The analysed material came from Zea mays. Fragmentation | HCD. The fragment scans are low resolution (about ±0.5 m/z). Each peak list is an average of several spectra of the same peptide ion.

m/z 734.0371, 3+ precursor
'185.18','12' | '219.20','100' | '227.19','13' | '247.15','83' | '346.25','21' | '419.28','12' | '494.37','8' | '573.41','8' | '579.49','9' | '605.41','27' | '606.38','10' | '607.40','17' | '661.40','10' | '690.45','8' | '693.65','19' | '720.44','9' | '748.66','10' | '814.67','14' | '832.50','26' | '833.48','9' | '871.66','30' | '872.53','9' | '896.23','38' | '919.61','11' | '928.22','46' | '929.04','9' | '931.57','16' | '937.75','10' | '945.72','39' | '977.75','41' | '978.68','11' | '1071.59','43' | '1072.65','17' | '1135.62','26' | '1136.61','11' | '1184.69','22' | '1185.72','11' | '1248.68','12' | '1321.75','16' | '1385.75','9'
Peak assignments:
419.28 → y(3)
605.41 → y(4)
832.50 → y(6)
931.57 → y(7)
1135.62 → y(9)
1248.68 → y(10)
1385.75 → y(11)
693.65 → y(11)++
814.67 → y(13)++
871.66 → y(14)++
928.22 → y(15)++
977.75 → y(16)++
247.15 → b(2)
346.25 → b(3)
573.41 → b(5)
748.66 → y(12)-H2O++
219.20 → a(2)
606.38 → y(4) isotope
833.48 → y(6) isotope
1136.61 → y(9) isotope
Proposed sequence: VFVLNNQHLGM[Oxidation]VVQWEDR
Estimated confidence: confident, 99%
Also possible: none found
Explained intensity: 62%
Stretches of unproven order: V1-F2, N6-Q7, G10-M11, V13-Q14, E16-R18